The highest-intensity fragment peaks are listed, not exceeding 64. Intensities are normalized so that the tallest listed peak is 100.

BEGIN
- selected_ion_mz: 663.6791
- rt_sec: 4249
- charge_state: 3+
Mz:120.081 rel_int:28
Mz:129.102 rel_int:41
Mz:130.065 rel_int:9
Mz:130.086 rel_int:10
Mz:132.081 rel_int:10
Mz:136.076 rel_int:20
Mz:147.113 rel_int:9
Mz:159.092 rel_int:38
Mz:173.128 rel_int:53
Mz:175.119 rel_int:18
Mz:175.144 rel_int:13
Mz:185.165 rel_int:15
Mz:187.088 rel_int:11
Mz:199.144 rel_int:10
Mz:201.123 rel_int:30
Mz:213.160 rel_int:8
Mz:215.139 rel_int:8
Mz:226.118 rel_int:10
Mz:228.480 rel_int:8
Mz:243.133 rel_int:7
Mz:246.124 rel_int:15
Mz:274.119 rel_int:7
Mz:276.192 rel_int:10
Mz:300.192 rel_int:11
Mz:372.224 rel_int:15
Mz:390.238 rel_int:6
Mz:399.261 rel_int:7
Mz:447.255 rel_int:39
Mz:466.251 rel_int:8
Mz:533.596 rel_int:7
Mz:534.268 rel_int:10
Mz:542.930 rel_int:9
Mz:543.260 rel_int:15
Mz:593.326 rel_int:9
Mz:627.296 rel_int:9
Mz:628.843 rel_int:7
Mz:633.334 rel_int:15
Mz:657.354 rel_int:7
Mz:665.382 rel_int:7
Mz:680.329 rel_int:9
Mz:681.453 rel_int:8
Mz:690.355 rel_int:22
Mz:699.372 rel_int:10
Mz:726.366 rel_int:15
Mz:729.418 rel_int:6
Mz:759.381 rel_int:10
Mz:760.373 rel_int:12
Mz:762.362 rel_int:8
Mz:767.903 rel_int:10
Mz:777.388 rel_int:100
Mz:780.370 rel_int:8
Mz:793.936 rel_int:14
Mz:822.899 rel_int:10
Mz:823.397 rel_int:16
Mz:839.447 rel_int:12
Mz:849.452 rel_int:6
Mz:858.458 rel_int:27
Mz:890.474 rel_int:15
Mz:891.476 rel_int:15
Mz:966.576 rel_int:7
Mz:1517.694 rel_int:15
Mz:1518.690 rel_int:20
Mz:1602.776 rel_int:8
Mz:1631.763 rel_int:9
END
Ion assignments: {"175.119": "y1 +R", "665.382": "y11²⁺", "729.418": "y12²⁺ +Q", "793.936": "y13²⁺ +E", "858.458": "y14²⁺ +E", "274.119": "b2 +SW", "849.452": "y14-H2O²⁺", "246.124": "a2", "159.092": "Imm-W"}
Possible sequences:
- SWEEQMIEVGRKDLLR: 0.90
Elemental formula: C86H141N25O27S
Backbone bonds with an ion: 5 of 15
Protein match: Transcription factor A, mitochondrial (TFAM, Q00059)
Observed mass: 1988.015 Da

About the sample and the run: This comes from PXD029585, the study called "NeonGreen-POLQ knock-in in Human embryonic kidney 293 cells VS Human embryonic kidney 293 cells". The specimen is from Homo sapiens. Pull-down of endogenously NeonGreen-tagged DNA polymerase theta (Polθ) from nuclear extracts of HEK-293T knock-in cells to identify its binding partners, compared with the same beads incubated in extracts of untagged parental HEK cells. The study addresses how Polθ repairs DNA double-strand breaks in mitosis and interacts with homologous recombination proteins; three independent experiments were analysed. Recorded for this sample: strain: HEK-293T; material: nuclear extract; extract: mNeonGreen-Trap immunoprecipitation. The digesting enzyme was trypsin. The peptide ions were fragmented by HCD; the mass spectrometer was Orbitrap Exploris 480.